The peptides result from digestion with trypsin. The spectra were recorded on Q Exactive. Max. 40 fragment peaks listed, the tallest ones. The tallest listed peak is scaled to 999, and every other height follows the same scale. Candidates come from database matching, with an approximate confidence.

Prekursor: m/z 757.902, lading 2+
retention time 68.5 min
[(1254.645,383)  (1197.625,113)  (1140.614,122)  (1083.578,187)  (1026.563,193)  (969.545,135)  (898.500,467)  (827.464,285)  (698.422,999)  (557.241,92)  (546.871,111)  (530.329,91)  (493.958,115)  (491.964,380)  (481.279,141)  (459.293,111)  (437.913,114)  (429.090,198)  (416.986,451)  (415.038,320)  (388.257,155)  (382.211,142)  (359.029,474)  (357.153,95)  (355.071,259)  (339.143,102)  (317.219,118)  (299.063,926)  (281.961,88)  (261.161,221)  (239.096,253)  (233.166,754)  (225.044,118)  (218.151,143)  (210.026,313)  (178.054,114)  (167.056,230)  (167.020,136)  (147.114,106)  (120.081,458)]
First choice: LFGGGGGAAEPAAAAVAK
Posterior probability: 99%
Modified residues: none; Formula: C67H107N19O21; Share of listed intensity explained: 52%; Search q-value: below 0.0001; Precursor neutral mass: 1513.789 Da; Order not shown by the fragments: L1-F2, P11-A12
Assigned peaks:
ion	m/z
y8	698.42
a2	233.17
y10	898.50
immonium F	120.08
y16	1254.65
y9	827.46
b2	261.16
y12	1026.56
y13	1083.58
y4	388.26
y2	218.15
int. PAAAA	382.21
int. PAAAAV	481.28
y11	969.55
y14	1140.61
y3	317.22
y15	1197.63
y5	459.29
y1	147.11
y6	530.33